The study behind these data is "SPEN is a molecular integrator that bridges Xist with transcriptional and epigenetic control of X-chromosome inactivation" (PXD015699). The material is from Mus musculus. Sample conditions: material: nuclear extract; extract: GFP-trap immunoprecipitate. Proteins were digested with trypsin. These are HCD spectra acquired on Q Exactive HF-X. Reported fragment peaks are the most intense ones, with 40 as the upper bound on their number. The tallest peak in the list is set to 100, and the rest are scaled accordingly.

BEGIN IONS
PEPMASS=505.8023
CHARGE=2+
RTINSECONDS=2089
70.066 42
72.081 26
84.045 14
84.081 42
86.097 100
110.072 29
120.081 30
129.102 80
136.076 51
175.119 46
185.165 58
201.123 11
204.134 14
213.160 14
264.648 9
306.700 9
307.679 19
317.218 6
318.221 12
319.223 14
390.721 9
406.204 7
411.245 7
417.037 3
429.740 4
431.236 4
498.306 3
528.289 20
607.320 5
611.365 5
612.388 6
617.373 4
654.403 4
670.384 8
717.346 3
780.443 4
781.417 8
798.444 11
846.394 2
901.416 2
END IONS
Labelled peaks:
498.306,y4
670.384,y6
798.444,y7
213.160,b2
780.443,y7-H2O
781.417,y7-NH3
390.721,y7-H2O 2+
185.165,a2
72.081,Imm-V
84.045,Imm-E-H2O
86.097,Imm-L/I
Ranked matches: {"LVQTAELTK[Label:13C(6)15N(2)]": 0.35}
Observed mass: 1009.590 Da